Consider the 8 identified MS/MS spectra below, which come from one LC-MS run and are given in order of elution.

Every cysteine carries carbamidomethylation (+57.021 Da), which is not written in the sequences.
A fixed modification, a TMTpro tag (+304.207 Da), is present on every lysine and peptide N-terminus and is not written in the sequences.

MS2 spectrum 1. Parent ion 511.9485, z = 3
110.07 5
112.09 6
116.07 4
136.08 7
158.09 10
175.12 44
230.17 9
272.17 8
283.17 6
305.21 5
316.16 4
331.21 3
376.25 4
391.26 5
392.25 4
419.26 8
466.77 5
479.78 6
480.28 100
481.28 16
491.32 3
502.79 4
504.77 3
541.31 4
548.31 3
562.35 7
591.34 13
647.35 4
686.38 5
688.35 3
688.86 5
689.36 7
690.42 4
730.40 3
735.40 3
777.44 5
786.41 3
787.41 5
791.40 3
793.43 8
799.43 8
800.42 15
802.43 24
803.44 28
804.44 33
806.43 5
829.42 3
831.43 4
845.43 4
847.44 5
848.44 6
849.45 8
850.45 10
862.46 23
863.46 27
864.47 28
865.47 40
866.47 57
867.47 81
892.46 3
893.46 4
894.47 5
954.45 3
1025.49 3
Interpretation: SVAYNEHRPR picked at isotope +1
Certainty: very likely, 85%
Not ruled out: anything else, long shot, 15%
PTMs: only the fixed ones
Calculated monoisotopic mass: 1531.8180 Da
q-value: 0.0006
Explained peaks:
110.07 5 H immonium
112.09 6 R-17 immonium
116.07 4 unassigned
136.08 7 Y immonium
158.09 10 y_1-17
175.12 44 y_1
230.17 9 unassigned
272.17 8 y_2
283.17 6 y_4^2
305.21 5 tag ion
316.16 4 unassigned
331.21 3 unassigned
376.25 4 unassigned
391.26 5 unassigned
392.25 4 b_1
419.26 8 unassigned
466.77 5 unassigned
479.78 6 unassigned
480.28 100 unassigned
481.28 16 unassigned
491.32 3 b_2
502.79 4 unassigned
504.77 3 unassigned
541.31 4 unassigned
548.31 3 y_4-17
562.35 7 b_3
591.34 13 unassigned
647.35 4 unassigned
686.38 5 unassigned
688.35 3 unassigned
688.86 5 unassigned
689.36 7 unassigned
690.42 4 unassigned
730.40 3 unassigned
735.40 3 unassigned
777.44 5 unassigned
786.41 3 unassigned
787.41 5 unassigned
791.40 3 y_6-17
793.43 8 unassigned
799.43 8 unassigned
800.42 15 unassigned
802.43 24 unassigned
803.44 28 unassigned
804.44 33 unassigned
806.43 5 unassigned
829.42 3 unassigned
831.43 4 unassigned
845.43 4 unassigned
847.44 5 unassigned
848.44 6 unassigned
849.45 8 unassigned
850.45 10 unassigned
862.46 23 unassigned
863.46 27 unassigned
864.47 28 unassigned
865.47 40 unassigned
866.47 57 unassigned
867.47 81 unassigned
892.46 3 unassigned
893.46 4 unassigned
894.47 5 unassigned
954.45 3 y_7-17
1025.49 3 y_8-17

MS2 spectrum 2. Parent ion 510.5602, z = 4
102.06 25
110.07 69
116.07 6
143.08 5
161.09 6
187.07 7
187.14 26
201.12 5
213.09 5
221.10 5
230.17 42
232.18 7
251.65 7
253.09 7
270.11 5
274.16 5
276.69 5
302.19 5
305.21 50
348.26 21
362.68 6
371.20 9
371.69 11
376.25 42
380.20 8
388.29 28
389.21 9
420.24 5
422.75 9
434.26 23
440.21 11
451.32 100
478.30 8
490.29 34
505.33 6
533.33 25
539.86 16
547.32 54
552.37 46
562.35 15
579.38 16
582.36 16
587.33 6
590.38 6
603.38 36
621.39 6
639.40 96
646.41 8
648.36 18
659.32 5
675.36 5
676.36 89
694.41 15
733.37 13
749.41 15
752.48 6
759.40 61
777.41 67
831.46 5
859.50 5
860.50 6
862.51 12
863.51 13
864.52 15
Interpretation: EVLKEHDQK picked at isotope +1
Certainty: near certain, 99%
PTMs: only the fixed ones
Calculated monoisotopic mass: 2037.2040 Da
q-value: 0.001
Explained peaks:
102.06 25 E immonium
110.07 69 H immonium
116.07 6 unassigned
143.08 5 unassigned
161.09 6 unassigned
187.07 7 unassigned
187.14 26 unassigned
201.12 5 unassigned
213.09 5 unassigned
221.10 5 unassigned
230.17 42 unassigned
232.18 7 unassigned
251.65 7 unassigned
253.09 7 unassigned
270.11 5 unassigned
274.16 5 unassigned
276.69 5 unassigned
302.19 5 unassigned
305.21 50 tag ion
348.26 21 unassigned
362.68 6 unassigned
371.20 9 unassigned
371.69 11 unassigned
376.25 42 unassigned
380.20 8 unassigned
388.29 28 unassigned
389.21 9 unassigned
420.24 5 unassigned
422.75 9 unassigned
434.26 23 b_1
440.21 11 unassigned
451.32 100 y_1
478.30 8 unassigned
490.29 34 unassigned
505.33 6 a_2
533.33 25 b_2
539.86 16 b_4^2
547.32 54 unassigned
552.37 46 unassigned
562.35 15 y_2-17
579.38 16 y_2
582.36 16 unassigned
587.33 6 unassigned
590.38 6 unassigned
603.38 36 unassigned
621.39 6 unassigned
639.40 96 unassigned
646.41 8 b_3
648.36 18 unassigned
659.32 5 unassigned
675.36 5 unassigned
676.36 89 unassigned
694.41 15 y_3
733.37 13 unassigned
749.41 15 unassigned
752.48 6 unassigned
759.40 61 unassigned
777.41 67 unassigned
831.46 5 y_4
859.50 5 unassigned
860.50 6 unassigned
862.51 12 unassigned
863.51 13 unassigned
864.52 15 unassigned

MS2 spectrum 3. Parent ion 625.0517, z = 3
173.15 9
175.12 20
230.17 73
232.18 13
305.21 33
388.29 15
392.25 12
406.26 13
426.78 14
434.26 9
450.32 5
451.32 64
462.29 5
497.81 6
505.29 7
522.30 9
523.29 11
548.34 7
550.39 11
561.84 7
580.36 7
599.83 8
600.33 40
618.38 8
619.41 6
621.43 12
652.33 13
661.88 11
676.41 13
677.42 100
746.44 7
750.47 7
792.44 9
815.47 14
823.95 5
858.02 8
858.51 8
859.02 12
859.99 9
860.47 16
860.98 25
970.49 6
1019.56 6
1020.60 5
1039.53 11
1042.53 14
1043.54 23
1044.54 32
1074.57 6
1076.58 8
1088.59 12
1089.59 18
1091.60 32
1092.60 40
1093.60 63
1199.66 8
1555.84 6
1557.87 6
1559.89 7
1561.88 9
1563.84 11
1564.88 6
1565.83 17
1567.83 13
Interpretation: KDAAQEAVK picked at isotope +1
Certainty: very likely, 90%
PTMs: only the fixed ones
Calculated monoisotopic mass: 1871.1298 Da
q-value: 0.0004
Explained peaks:
173.15 9 unassigned
175.12 20 unassigned
230.17 73 unassigned
232.18 13 unassigned
305.21 33 tag ion
388.29 15 unassigned
392.25 12 unassigned
406.26 13 unassigned
426.78 14 b_2^2
434.26 9 unassigned
450.32 5 unassigned
451.32 64 y_1
462.29 5 b_3^2
497.81 6 b_4^2
505.29 7 unassigned
522.30 9 unassigned
523.29 11 unassigned
548.34 7 unassigned
550.39 11 y_2
561.84 7 b_5^2
580.36 7 unassigned
599.83 8 unassigned
600.33 40 unassigned
618.38 8 unassigned
619.41 6 unassigned
621.43 12 y_3
652.33 13 unassigned
661.88 11 b_7^2
676.41 13 unassigned
677.42 100 unassigned
746.44 7 unassigned
750.47 7 y_4
792.44 9 unassigned
815.47 14 unassigned
823.95 5 unassigned
858.02 8 unassigned
858.51 8 unassigned
859.02 12 unassigned
859.99 9 unassigned
860.47 16 unassigned
860.98 25 unassigned
970.49 6 unassigned
1019.56 6 unassigned
1020.60 5 y_7
1039.53 11 unassigned
1042.53 14 unassigned
1043.54 23 unassigned
1044.54 32 unassigned
1074.57 6 unassigned
1076.58 8 unassigned
1088.59 12 unassigned
1089.59 18 unassigned
1091.60 32 unassigned
1092.60 40 unassigned
1093.60 63 unassigned
1199.66 8 unassigned
1555.84 6 unassigned
1557.87 6 unassigned
1559.89 7 unassigned
1561.88 9 unassigned
1563.84 11 unassigned
1564.88 6 unassigned
1565.83 17 unassigned
1567.83 13 unassigned

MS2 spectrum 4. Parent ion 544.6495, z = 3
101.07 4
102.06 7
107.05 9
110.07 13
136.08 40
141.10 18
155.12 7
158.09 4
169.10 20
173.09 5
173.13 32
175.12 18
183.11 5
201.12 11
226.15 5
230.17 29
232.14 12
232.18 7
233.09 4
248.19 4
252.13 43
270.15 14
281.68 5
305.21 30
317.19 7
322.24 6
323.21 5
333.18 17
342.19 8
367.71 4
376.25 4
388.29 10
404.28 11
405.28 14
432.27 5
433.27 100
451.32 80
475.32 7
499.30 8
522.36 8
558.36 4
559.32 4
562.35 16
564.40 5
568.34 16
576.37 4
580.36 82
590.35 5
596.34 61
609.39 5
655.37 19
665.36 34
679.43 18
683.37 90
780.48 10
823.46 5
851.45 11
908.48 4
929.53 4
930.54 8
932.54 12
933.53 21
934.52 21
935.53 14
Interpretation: QYSPATVEK picked at isotope +1
Certainty: near certain, 99%
PTMs: only the fixed ones
Calculated monoisotopic mass: 1629.9223 Da
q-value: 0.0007
Explained peaks:
101.07 4 Q immonium
102.06 7 E immonium
107.05 9 unassigned
110.07 13 unassigned
136.08 40 Y immonium
141.10 18 internal PA-28
155.12 7 unassigned
158.09 4 unassigned
169.10 20 internal PA
173.09 5 internal AT
173.13 32 internal TV-28
175.12 18 unassigned
183.11 5 internal TV-18
201.12 11 internal TV
226.15 5 unassigned
230.17 29 unassigned
232.14 12 unassigned
232.18 7 unassigned
233.09 4 unassigned
248.19 4 unassigned
252.13 43 internal PAT-18
270.15 14 internal PAT
281.68 5 y_2-18^2
305.21 30 tag ion
317.19 7 unassigned
322.24 6 unassigned
323.21 5 unassigned
333.18 17 unassigned
342.19 8 unassigned
367.71 4 unassigned
376.25 4 unassigned
388.29 10 unassigned
404.28 11 unassigned
405.28 14 a_1
432.27 5 unassigned
433.27 100 b_1
451.32 80 y_1
475.32 7 unassigned
499.30 8 unassigned
522.36 8 unassigned
558.36 4 unassigned
559.32 4 unassigned
562.35 16 y_2-18
564.40 5 unassigned
568.34 16 a_2
576.37 4 unassigned
580.36 82 y_2
590.35 5 unassigned
596.34 61 b_2
609.39 5 unassigned
655.37 19 a_3
665.36 34 b_3-18
679.43 18 y_3
683.37 90 b_3
780.48 10 y_4
823.46 5 a_5
851.45 11 b_5
908.48 4 unassigned
929.53 4 unassigned
930.54 8 unassigned
932.54 12 unassigned
933.53 21 unassigned
934.52 21 unassigned
935.53 14 unassigned

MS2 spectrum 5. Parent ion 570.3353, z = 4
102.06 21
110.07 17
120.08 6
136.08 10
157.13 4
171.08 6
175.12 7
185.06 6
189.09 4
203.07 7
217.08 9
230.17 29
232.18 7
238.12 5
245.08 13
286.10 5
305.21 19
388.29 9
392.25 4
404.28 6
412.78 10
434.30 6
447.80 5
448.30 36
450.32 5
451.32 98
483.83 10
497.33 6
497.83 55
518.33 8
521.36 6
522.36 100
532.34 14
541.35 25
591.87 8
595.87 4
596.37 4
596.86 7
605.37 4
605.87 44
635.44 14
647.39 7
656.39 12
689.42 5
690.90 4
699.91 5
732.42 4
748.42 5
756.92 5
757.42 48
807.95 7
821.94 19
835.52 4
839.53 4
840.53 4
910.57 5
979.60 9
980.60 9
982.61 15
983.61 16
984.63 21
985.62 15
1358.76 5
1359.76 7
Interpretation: SKAVSETSDELAK picked at isotope +1
Certainty: near certain, 99%
PTMs: only the fixed ones
Calculated monoisotopic mass: 2276.3045 Da
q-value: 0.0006
Explained peaks:
102.06 21 E immonium
110.07 17 unassigned
120.08 6 unassigned
136.08 10 unassigned
157.13 4 unassigned
171.08 6 internal TS-18
175.12 7 unassigned
185.06 6 internal SD-18
189.09 4 internal TS
203.07 7 internal SD
217.08 9 internal SE
230.17 29 unassigned
232.18 7 unassigned
238.12 5 unassigned
245.08 13 internal DE
286.10 5 unassigned
305.21 19 tag ion
388.29 9 unassigned
392.25 4 b_1
404.28 6 unassigned
412.78 10 b_2^2
434.30 6 y_1-17
447.80 5 unassigned
448.30 36 b_3^2
450.32 5 unassigned
451.32 98 y_1
483.83 10 unassigned
497.33 6 unassigned
497.83 55 b_4^2
518.33 8 unassigned
521.36 6 unassigned
522.36 100 y_2
532.34 14 b_5-18^2
541.35 25 b_5^2
591.87 8 unassigned
595.87 4 unassigned
596.37 4 unassigned
596.86 7 b_6-18^2
605.37 4 unassigned
605.87 44 b_6^2
635.44 14 y_3
647.39 7 b_7-18^2
656.39 12 b_7^2
689.42 5 unassigned
690.90 4 b_8-18^2
699.91 5 b_8^2
732.42 4 unassigned
748.42 5 b_9-18^2
756.92 5 unassigned
757.42 48 b_9^2
807.95 7 unassigned
821.94 19 b_10^2
835.52 4 unassigned
839.53 4 unassigned
840.53 4 unassigned
910.57 5 unassigned
979.60 9 unassigned
980.60 9 unassigned
982.61 15 unassigned
983.61 16 unassigned
984.63 21 unassigned
985.62 15 unassigned
1358.76 5 unassigned
1359.76 7 unassigned

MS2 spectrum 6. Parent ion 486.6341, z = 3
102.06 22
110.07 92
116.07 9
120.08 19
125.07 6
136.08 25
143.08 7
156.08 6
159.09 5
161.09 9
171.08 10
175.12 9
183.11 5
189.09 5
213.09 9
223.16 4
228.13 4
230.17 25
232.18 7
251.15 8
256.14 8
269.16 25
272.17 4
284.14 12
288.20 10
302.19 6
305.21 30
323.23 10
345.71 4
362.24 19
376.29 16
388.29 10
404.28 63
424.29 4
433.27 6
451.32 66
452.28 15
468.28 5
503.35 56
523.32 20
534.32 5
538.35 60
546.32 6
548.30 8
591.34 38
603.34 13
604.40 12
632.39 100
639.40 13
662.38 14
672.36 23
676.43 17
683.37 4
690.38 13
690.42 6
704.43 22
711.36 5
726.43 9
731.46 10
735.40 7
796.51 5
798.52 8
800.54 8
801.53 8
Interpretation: VVEVSTSK picked at isotope +1
Certainty: near certain, 99%
PTMs: only the fixed ones
Calculated monoisotopic mass: 1455.8794 Da
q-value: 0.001
Explained peaks:
102.06 22 E immonium
110.07 92 unassigned
116.07 9 unassigned
120.08 19 unassigned
125.07 6 unassigned
136.08 25 unassigned
143.08 7 unassigned
156.08 6 unassigned
159.09 5 unassigned
161.09 9 unassigned
171.08 10 unassigned
175.12 9 unassigned
183.11 5 unassigned
189.09 5 unassigned
213.09 9 unassigned
223.16 4 unassigned
228.13 4 unassigned
230.17 25 unassigned
232.18 7 unassigned
251.15 8 unassigned
256.14 8 unassigned
269.16 25 unassigned
272.17 4 unassigned
284.14 12 unassigned
288.20 10 unassigned
302.19 6 unassigned
305.21 30 tag ion
323.23 10 unassigned
345.71 4 unassigned
362.24 19 unassigned
376.29 16 a_1
388.29 10 unassigned
404.28 63 b_1
424.29 4 unassigned
433.27 6 unassigned
451.32 66 y_1
452.28 15 unassigned
468.28 5 unassigned
503.35 56 b_2
523.32 20 unassigned
534.32 5 unassigned
538.35 60 y_2
546.32 6 unassigned
548.30 8 unassigned
591.34 38 unassigned
603.34 13 unassigned
604.40 12 a_3
632.39 100 b_3
639.40 13 y_3
662.38 14 unassigned
672.36 23 unassigned
676.43 17 unassigned
683.37 4 unassigned
690.38 13 unassigned
690.42 6 unassigned
704.43 22 unassigned
711.36 5 unassigned
726.43 9 y_4
731.46 10 b_4
735.40 7 unassigned
796.51 5 unassigned
798.52 8 unassigned
800.54 8 unassigned
801.53 8 unassigned

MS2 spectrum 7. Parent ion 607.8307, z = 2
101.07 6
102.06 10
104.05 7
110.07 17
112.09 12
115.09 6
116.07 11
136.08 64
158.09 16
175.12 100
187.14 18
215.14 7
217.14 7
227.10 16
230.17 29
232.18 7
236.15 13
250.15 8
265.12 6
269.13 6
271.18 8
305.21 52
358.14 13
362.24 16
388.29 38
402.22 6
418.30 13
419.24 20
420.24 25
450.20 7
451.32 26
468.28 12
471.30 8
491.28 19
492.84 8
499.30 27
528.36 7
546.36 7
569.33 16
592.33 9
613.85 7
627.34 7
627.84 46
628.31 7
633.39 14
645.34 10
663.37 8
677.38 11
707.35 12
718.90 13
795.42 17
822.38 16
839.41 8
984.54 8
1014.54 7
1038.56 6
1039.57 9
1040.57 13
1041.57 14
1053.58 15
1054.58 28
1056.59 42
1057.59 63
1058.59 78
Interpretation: YTPEMLR picked at isotope +1
Certainty: very likely, 95%
PTMs: only the fixed ones
Calculated monoisotopic mass: 1212.6497 Da
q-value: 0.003
Explained peaks:
101.07 6 unassigned
102.06 10 E immonium
104.05 7 M immonium
110.07 17 unassigned
112.09 12 R-17 immonium
115.09 6 unassigned
116.07 11 unassigned
136.08 64 Y immonium
158.09 16 y_1-17
175.12 100 y_1
187.14 18 unassigned
215.14 7 unassigned
217.14 7 unassigned
227.10 16 unassigned
230.17 29 unassigned
232.18 7 unassigned
236.15 13 unassigned
250.15 8 unassigned
265.12 6 unassigned
269.13 6 unassigned
271.18 8 y_2-17
305.21 52 tag ion
358.14 13 internal PEM
362.24 16 unassigned
388.29 38 unassigned
402.22 6 y_3-17
418.30 13 unassigned
419.24 20 y_3
420.24 25 unassigned
450.20 7 unassigned
451.32 26 unassigned
468.28 12 b_1
471.30 8 unassigned
491.28 19 unassigned
492.84 8 unassigned
499.30 27 unassigned
528.36 7 unassigned
546.36 7 unassigned
569.33 16 b_2
592.33 9 unassigned
613.85 7 unassigned
627.34 7 unassigned
627.84 46 unassigned
628.31 7 y_5-17
633.39 14 unassigned
645.34 10 y_5
663.37 8 unassigned
677.38 11 unassigned
707.35 12 unassigned
718.90 13 unassigned
795.42 17 b_4
822.38 16 unassigned
839.41 8 unassigned
984.54 8 unassigned
1014.54 7 unassigned
1038.56 6 unassigned
1039.57 9 unassigned
1040.57 13 unassigned
1041.57 14 unassigned
1053.58 15 unassigned
1054.58 28 unassigned
1056.59 42 unassigned
1057.59 63 unassigned
1058.59 78 unassigned

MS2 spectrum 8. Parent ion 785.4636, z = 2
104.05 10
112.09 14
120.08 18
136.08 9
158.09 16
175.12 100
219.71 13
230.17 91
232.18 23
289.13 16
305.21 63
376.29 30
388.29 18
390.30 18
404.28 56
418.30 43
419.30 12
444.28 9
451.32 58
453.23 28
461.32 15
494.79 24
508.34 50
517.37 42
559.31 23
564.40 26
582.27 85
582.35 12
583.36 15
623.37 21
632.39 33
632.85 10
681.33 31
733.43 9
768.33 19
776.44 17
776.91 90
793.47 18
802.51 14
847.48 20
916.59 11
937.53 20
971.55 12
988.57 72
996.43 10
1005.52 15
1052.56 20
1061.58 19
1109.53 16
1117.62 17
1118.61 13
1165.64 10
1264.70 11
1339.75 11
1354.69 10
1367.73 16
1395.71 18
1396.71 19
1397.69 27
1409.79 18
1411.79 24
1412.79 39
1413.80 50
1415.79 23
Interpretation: LVSGDGGDLK picked at isotope +1
Certainty: near certain, 99%
PTMs: only the fixed ones
Calculated monoisotopic mass: 1567.9067 Da
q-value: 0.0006
Explained peaks:
104.05 10 unassigned
112.09 14 unassigned
120.08 18 unassigned
136.08 9 unassigned
158.09 16 unassigned
175.12 100 unassigned
219.71 13 unassigned
230.17 91 unassigned
232.18 23 unassigned
289.13 16 unassigned
305.21 63 tag ion
376.29 30 unassigned
388.29 18 unassigned
390.30 18 a_1
404.28 56 unassigned
418.30 43 b_1
419.30 12 unassigned
444.28 9 unassigned
451.32 58 y_1
453.23 28 unassigned
461.32 15 unassigned
494.79 24 unassigned
508.34 50 unassigned
517.37 42 b_2
559.31 23 unassigned
564.40 26 y_2
582.27 85 unassigned
582.35 12 unassigned
583.36 15 unassigned
623.37 21 unassigned
632.39 33 unassigned
632.85 10 unassigned
681.33 31 unassigned
733.43 9 unassigned
768.33 19 unassigned
776.44 17 b_5
776.91 90 unassigned
793.47 18 y_5
802.51 14 unassigned
847.48 20 unassigned
916.59 11 unassigned
937.53 20 unassigned
971.55 12 unassigned
988.57 72 unassigned
996.43 10 unassigned
1005.52 15 b_8
1052.56 20 y_8
1061.58 19 unassigned
1109.53 16 unassigned
1117.62 17 unassigned
1118.61 13 b_9
1165.64 10 unassigned
1264.70 11 unassigned
1339.75 11 unassigned
1354.69 10 unassigned
1367.73 16 unassigned
1395.71 18 unassigned
1396.71 19 unassigned
1397.69 27 unassigned
1409.79 18 unassigned
1411.79 24 unassigned
1412.79 39 unassigned
1413.80 50 unassigned
1415.79 23 unassigned

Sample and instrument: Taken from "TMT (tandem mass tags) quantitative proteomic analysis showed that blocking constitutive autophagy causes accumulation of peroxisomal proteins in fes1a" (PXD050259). Source organism: Arabidopsis thaliana. Experimental condition: material: seedlings; medium: MS solid medium. Enzyme used for proteolysis: trypsin. Recorded with HCD fragmentation (instrument: Q Exactive HF).